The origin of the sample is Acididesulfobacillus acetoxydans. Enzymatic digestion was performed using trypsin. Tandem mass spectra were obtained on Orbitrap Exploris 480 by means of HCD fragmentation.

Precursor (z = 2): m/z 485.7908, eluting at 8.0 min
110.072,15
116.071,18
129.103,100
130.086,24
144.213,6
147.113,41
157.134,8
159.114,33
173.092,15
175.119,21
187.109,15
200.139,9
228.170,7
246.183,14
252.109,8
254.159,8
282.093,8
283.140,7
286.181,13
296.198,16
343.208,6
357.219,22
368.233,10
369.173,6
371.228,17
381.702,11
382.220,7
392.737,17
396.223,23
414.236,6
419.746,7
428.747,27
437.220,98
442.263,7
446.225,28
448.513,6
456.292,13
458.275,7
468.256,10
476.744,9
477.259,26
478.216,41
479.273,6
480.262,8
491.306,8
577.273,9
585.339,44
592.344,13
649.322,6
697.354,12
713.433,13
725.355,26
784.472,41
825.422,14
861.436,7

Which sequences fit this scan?
SVAKELAPR
Assignment confidence: 99%

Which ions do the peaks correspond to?
585.339 y5+; 784.472 y7+; 159.114 a2+; 357.219 y6++; 175.119 y1+; 392.737 y7++; 371.228 int. KEL; 187.109 b2+; 456.292 y4+; 713.433 y6+; 368.233 b4-H2O+; 254.159 y2-H2O+; 442.263 y8++; 343.208 y3+

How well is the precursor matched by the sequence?
Calculation gives m/z 485.7876, hence an error of +6.5 ppm.

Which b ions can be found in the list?
b2.

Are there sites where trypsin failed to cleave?
1 in total, after K4.